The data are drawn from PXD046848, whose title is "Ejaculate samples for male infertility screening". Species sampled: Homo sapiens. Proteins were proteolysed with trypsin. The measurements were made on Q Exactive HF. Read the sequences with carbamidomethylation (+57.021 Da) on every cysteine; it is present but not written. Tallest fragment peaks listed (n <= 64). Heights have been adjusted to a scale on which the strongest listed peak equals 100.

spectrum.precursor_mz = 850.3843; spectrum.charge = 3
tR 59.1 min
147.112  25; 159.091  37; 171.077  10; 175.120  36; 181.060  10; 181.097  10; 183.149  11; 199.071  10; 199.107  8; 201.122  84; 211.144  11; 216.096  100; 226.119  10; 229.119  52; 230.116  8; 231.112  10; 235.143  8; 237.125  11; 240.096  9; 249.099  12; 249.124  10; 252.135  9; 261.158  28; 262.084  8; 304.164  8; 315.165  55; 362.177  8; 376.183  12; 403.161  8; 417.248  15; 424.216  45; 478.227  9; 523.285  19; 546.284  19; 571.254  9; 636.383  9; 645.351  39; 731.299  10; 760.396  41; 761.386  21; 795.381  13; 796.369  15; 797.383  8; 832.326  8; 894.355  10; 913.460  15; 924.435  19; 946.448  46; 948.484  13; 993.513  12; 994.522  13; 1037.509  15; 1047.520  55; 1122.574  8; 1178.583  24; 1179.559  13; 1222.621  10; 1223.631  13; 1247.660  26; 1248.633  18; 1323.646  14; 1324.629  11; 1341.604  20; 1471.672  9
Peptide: SQVYPTASNMEYMTWDVELER (0.99)
Mods: none
Elemental formula: C111H165N27O38S2
Precursor mass error: +2.4 ppm
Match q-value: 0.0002
From protein: Cysteine-rich secretory protein LCCL domain-containing 1 (CRISPLD1, Q9H336)
Position in protein: 74-94
Species: Homo sapiens
Precursor neutral mass: 2548.131 Da
Order not fixed by the main ion series: S1-Q2, P5-E11, Y12-M13
Fragment matches: 216.096: b2; 315.165: b3; 1047.520: y8; 946.448: y7; 760.396: y6; 645.351: y5; 159.091: imm(W); 175.120: y1; 1341.604: y10; 546.284: y4; 417.248: y3; 199.071: b2-NH3; 478.227: b4; 403.161: TWD internal; 304.164: y2